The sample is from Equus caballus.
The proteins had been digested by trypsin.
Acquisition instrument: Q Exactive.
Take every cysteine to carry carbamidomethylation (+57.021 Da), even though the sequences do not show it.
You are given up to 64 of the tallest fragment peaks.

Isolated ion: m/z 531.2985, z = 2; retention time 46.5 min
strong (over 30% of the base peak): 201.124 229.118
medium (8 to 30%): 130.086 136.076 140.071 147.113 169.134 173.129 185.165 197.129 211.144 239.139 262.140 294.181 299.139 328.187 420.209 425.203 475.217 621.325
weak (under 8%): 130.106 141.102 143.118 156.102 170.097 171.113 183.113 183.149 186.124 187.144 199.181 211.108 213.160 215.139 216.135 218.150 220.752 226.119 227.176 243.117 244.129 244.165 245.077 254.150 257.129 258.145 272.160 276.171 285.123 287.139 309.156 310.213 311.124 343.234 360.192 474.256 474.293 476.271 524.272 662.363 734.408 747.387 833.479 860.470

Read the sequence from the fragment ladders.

The precursor has m/z 531.2985 and charge 2+, which gives a neutral mass of 1060.582 Da.

With water plus a proton (19.018) as the starting point, the y ladder from the C-terminus reads:
y1 147.113: +128.095 = K
y2 262.140: +115.027 = D
y3 425.203: +163.063 = Y
y4 524.272: +99.069 = V
y5 621.325: +97.053 = P
y6 734.408: +113.083 = L/I
y7 833.479: +99.071 = V
Gap from the last y ion to MH+: 228.11 = maybe D + L/I, or E + V, or M + P; order not shown

Take a proton (1.007) as the start and read the b series from the N-terminus:
b2 229.118: +228.111 = maybe D + L/I, or E + V, or M + P; order not shown
b3 328.187: +99.069 = V

These singly charged ions give only part of the sequence: {228.111}VLPVYDK. L = Leu or Ile.

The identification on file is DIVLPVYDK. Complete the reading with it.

- DI: calculated 228.111, observed 228.111
Total: 1060.580 Da calculated, 1060.582 Da from the precursor.

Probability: 99%
Fragment ions: a2 (201.124); b2 (229.118); y5 (621.325); y3 (425.203); immonium Y (136.076); PV internal (197.129); y1 (147.113); PV-CO internal (169.134); y2 (262.140); LP internal (211.144); y1-NH3 (130.086); IV-CO internal (185.165); PVYD internal (475.217); b3 (328.187); y6 (734.408); PVY internal (360.192); IV internal (213.160); VLP internal (310.213); y7 (833.479); y4 (524.272); b2-H2O (211.108); LP-CO internal (183.149); y2-H2O (244.129)